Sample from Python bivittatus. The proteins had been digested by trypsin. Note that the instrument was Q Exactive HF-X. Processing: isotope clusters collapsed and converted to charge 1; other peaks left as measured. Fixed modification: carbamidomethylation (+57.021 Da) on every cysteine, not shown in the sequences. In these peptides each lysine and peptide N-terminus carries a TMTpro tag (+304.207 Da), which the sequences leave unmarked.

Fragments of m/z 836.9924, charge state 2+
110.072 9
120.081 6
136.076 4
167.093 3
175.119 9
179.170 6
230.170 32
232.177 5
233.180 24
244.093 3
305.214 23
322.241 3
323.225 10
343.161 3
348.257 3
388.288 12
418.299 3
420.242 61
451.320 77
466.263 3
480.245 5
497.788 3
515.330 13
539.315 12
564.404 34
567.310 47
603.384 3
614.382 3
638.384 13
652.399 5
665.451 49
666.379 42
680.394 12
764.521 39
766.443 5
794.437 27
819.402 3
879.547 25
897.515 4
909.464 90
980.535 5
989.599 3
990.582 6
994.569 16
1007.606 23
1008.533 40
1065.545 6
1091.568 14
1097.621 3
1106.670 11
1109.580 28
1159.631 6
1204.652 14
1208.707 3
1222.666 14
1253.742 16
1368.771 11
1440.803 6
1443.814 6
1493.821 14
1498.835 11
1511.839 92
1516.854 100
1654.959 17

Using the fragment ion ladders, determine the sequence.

The precursor sits at m/z 836.9924 with charge 2+, so the neutral mass is 1671.970 Da.

y-ion ladder, read starting at the C-terminus, from H2O plus a proton (19.018):
y1 451.320: +432.302 = K(+304.21)
y2 564.404: +113.084 = L/I
y3 665.451: +101.047 = T
y4 764.521: +99.070 = V
y5 879.547: +115.026 = D
y6 1007.606: +128.059 = Q
y7 1106.670: +99.064 = V
y8 1253.742: +147.072 = F
Difference between MH+ and the last y ion: 419.24 = D with the terminal +304.21

b ions, from the N-terminus, starting at a proton (1.007):
b1 420.242: +419.235 = D with the terminal +304.21
b2 567.310: +147.068 = F
b3 666.379: +99.069 = V
b4 794.437: +128.058 = Q
b5 909.464: +115.027 = D
b6 1008.533: +99.069 = V
b7 1109.580: +101.047 = T
b8 1222.666: +113.086 = L/I
Beyond the last b ion, up to the whole peptide (MH+, less water): 432.30 = K(+304.21)

Assigned peptide DFVQDVTLK, theoretical mass 1671.969 Da. The masses do not tell L from I, so that choice is not read from the ladders.

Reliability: confident, 99%
Assignments:
y1	451.320
y2	564.404
y3	665.451
y4	764.521
y5	879.547
y6	1007.606
y7	1106.670
y8	1253.742
b1	420.242
b2	567.310
b3	666.379
b4	794.437
b5	909.464
b6	1008.533
b7	1109.580
b8	1222.666
y6-H2O	989.599
y6-NH3	990.582
b7-H2O	1091.568
b8-H2O	1204.652
a2	539.315
a3	638.384
a4	766.443
a6	980.535
int QD	244.093
int VQD	343.161
immonium F	120.081
intact tag	305.214